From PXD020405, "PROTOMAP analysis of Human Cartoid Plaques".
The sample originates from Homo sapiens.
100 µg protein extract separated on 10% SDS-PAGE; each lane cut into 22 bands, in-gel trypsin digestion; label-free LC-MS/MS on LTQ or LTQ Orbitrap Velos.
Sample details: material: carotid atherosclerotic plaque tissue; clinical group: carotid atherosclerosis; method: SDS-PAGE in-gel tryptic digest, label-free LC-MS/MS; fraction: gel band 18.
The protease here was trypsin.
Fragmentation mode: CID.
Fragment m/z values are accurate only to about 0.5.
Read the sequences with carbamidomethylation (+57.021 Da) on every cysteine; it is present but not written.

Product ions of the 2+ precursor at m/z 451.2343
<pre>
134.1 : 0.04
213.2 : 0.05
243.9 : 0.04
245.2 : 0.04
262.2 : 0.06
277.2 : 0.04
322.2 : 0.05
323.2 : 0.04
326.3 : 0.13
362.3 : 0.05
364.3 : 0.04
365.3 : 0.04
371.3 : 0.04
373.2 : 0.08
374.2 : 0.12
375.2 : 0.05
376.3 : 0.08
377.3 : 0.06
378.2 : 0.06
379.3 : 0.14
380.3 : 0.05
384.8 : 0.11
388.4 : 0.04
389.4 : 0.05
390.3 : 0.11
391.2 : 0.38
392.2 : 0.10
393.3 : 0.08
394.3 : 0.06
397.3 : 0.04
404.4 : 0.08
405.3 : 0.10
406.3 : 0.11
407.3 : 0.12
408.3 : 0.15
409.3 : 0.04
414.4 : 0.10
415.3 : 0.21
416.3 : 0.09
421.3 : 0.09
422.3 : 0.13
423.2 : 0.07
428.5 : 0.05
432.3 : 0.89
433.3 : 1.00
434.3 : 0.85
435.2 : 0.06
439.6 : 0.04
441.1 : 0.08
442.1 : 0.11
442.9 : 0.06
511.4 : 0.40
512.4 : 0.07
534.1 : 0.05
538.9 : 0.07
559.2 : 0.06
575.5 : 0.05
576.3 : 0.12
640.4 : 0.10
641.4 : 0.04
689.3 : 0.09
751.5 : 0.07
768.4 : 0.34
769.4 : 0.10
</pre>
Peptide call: IVLGQEQD
Est. probability: 95%
Calculated monoisotopic mass: 900.4553 Da | Precursor error: -1.3 ppm | Bonds covered: 5 of 7 | Termini: one end was not made by the enzyme | Order not fixed by the main ion series: I1-V2, G4-Q5
What each peak is:
<pre>
134.1 : 0.04 [y1]
213.2 : 0.05 [b2]
243.9 : 0.04 [unknown]
245.2 : 0.04 [unknown]
262.2 : 0.06 [y2]
277.2 : 0.04 [unknown]
322.2 : 0.05 [unknown]
323.2 : 0.04 [unknown]
326.3 : 0.13 [b3]
362.3 : 0.05 [unknown]
364.3 : 0.04 [unknown]
365.3 : 0.04 [b4-H2O]
371.3 : 0.04 [unknown]
373.2 : 0.08 [y3-H2O]
374.2 : 0.12 [y3-NH3]
375.2 : 0.05 [unknown]
376.3 : 0.08 [unknown]
377.3 : 0.06 [unknown]
378.2 : 0.06 [unknown]
379.3 : 0.14 [unknown]
380.3 : 0.05 [unknown]
384.8 : 0.11 [unknown]
388.4 : 0.04 [unknown]
389.4 : 0.05 [unknown]
390.3 : 0.11 [unknown]
391.2 : 0.38 [y3]
392.2 : 0.10 [y3 M+1]
393.3 : 0.08 [unknown]
394.3 : 0.06 [unknown]
397.3 : 0.04 [unknown]
404.4 : 0.08 [unknown]
405.3 : 0.10 [unknown]
406.3 : 0.11 [unknown]
407.3 : 0.12 [unknown]
408.3 : 0.15 [unknown]
409.3 : 0.04 [unknown]
414.4 : 0.10 [unknown]
415.3 : 0.21 [unknown]
416.3 : 0.09 [unknown]
421.3 : 0.09 [unknown]
422.3 : 0.13 [unknown]
423.2 : 0.07 [unknown]
428.5 : 0.05 [unknown]
432.3 : 0.89 [unknown]
433.3 : 1.00 [unknown]
434.3 : 0.85 [unknown]
435.2 : 0.06 [unknown]
439.6 : 0.04 [unknown]
441.1 : 0.08 [unknown]
442.1 : 0.11 [precursor-H2O 2+]
442.9 : 0.06 [unknown]
511.4 : 0.40 [b5]
512.4 : 0.07 [b5 M+1]
534.1 : 0.05 [unknown]
538.9 : 0.07 [unknown]
559.2 : 0.06 [y5-NH3]
575.5 : 0.05 [unknown]
576.3 : 0.12 [y5]
640.4 : 0.10 [b6]
641.4 : 0.04 [b6 M+1]
689.3 : 0.09 [y6]
751.5 : 0.07 [b7-NH3]
768.4 : 0.34 [b7]
769.4 : 0.10 [b7 M+1]
</pre>